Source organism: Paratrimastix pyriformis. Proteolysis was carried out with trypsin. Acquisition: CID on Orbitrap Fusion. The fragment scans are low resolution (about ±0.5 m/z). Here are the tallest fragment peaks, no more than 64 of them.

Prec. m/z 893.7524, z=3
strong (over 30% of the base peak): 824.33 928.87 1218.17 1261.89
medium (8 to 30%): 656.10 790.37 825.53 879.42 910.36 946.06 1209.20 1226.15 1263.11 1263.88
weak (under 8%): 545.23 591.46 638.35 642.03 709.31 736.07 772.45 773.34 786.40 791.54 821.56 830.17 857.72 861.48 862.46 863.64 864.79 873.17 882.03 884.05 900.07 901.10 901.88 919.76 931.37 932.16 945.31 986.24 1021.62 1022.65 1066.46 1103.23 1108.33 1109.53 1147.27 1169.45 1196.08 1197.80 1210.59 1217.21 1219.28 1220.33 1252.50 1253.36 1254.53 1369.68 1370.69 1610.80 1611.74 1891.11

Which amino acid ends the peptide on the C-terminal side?
Arginine [R].

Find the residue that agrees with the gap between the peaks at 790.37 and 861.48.
The gap amounts to 71.11; the matching residue is alanine (A) at residue mass 71.04.

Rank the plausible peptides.
[TMT6plex]-GTSYADK[TMT6plex]EC[Carbamidomethyl]TSC[Carbamidomethyl]APGSTSDAR, probability 99%

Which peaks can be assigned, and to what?
b7 2+ = 591.46, b4 = 638.35, b8 2+ = 656.10, b5 = 709.31, y8-H2O = 772.45, b10 2+ = 786.40, y8 = 790.37, y8 isotope = 791.54, b6 = 824.33, y9 = 861.48, y9 isotope = 862.46, b12 2+ = 910.36, y15 2+ = 928.87, b13 2+ = 945.31, y18 2+ = 1103.23, y11 = 1108.33, y11 isotope = 1109.53, y13 = 1369.68, y13 isotope = 1370.69